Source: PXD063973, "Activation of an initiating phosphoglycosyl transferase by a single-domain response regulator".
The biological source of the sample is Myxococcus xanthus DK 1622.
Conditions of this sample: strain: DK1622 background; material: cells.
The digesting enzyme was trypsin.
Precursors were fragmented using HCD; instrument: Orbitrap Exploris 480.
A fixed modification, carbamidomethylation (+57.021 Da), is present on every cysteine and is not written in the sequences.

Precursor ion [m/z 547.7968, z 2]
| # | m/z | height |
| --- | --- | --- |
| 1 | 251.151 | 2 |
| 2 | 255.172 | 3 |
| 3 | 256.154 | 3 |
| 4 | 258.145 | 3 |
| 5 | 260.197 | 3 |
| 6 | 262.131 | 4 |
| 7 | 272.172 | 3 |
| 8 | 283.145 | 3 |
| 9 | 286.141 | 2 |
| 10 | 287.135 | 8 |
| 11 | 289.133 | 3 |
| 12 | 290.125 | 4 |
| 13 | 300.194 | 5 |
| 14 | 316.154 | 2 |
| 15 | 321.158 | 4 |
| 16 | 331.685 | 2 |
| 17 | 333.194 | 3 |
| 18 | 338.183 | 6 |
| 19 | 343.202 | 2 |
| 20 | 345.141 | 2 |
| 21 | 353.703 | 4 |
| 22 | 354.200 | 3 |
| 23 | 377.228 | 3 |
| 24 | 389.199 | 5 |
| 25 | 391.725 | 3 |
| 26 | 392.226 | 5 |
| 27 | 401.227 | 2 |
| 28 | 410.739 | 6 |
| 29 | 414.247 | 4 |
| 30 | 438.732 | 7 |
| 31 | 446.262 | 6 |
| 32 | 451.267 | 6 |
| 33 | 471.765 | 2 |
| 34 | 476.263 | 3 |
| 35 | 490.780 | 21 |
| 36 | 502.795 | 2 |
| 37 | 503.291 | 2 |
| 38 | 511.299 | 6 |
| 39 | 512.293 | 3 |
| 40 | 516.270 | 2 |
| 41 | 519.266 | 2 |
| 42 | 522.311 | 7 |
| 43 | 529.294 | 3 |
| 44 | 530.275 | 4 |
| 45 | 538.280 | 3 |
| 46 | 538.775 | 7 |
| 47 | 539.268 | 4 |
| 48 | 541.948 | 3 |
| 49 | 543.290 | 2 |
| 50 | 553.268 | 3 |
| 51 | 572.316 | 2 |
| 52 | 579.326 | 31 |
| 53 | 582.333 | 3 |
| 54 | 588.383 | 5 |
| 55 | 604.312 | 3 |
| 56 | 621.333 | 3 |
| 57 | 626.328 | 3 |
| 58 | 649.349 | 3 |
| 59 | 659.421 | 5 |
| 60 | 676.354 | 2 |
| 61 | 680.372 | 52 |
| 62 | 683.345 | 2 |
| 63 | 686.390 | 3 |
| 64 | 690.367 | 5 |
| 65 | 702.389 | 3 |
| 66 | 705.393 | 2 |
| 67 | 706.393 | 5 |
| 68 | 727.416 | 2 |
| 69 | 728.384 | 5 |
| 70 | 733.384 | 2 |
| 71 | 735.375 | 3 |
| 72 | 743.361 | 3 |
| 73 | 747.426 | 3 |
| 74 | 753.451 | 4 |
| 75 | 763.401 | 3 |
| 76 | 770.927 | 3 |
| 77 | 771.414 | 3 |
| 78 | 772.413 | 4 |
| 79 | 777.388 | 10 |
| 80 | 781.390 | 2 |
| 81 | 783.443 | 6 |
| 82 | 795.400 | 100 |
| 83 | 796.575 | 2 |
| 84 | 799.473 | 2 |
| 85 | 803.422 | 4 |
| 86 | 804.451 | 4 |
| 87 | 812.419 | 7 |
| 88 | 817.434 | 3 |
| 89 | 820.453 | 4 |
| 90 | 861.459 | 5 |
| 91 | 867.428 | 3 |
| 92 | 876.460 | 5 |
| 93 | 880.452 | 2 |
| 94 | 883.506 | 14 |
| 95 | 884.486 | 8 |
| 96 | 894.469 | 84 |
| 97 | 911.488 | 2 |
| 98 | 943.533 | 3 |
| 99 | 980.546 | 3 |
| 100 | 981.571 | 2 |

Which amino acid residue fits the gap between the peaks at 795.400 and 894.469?
Spacing 99.069 -> valine (V), residue mass 99.068.

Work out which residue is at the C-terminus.
Arginine, written R.

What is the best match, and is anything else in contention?
1) SLVDTGAIYR (confident, 99%)

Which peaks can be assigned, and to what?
{"b3": 300.194, "y2-17": 321.158, "y6-18^2": 331.685, "y2": 338.183, "DTGA internal": 345.141, "y7-18^2": 389.199, "y8-18^2": 438.732, "y3": 451.267, "b5": 516.270, "y5": 579.326, "y6": 680.372, "y7-18": 777.388, "y7": 795.400, "y8-18": 876.460, "y8": 894.469}